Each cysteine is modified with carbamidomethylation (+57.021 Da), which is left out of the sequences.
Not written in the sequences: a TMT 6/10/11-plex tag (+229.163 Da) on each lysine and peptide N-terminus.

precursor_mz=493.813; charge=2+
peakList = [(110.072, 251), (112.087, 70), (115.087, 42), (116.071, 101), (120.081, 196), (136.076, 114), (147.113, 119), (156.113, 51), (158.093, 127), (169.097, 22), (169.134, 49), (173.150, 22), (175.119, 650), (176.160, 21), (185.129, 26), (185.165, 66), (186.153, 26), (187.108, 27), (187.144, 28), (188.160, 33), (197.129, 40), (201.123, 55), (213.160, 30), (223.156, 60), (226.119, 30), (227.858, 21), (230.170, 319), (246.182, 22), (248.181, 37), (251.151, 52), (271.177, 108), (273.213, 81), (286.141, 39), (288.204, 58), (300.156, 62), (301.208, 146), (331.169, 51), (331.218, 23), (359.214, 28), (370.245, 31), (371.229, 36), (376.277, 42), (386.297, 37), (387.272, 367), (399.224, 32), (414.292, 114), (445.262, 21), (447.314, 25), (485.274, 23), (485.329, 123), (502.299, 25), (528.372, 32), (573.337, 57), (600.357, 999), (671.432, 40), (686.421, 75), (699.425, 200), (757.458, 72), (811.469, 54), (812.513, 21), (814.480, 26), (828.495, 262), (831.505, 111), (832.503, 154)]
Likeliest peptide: AIADVIR
Certainty: 99%
Modifications: only the fixed ones | Molecular formula: C41[13C]4H80N11[15N]O12 | Calculated monoisotopic mass: 985.6123 Da | Explained intensity: 62% | Cleavages seen: 6 of 6 | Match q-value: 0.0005 | From protein: T-complex protein 1 subunit gamma (CCT3, P48605) | Measured neutral mass: 985.611 Da | Order not fixed by the main ion series: none
Peak identities: 175.119 [y1], 288.204 [y2], 387.272 [y3], 502.299 [y4], 573.337 [y5], 686.421 [y6], 301.208 [b1], 414.292 [b2], 485.329 [b3], 600.357 [b4], 699.425 [b5], 812.513 [b6], 158.093 [y1-NH3], 271.177 [y2-NH3], 370.245 [y3-NH3], 485.274 [y4-NH3], 273.213 [a1], 386.297 [a2], 671.432 [a5], 185.129 [internal-IA], 185.165 [internal-VI-CO], 213.160 [internal-VI], 286.141 [internal-ADV], 300.156 [internal-IAD], 399.224 [internal-IADV], 112.087 [immonium R-NH3], 230.170 [intact tag]

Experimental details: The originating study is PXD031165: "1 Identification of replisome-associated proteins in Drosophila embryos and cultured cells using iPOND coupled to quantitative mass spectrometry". The biological material was derived from Drosophila melanogaster. Sample conditions: extract: iPOND streptavidin pull-down of EdU-labelled nascent chromatin; multiplexed conditions: EdU pulse and thymidine chase replicates. Proteolysis was carried out with trypsin. Fragmentation technique: HCD.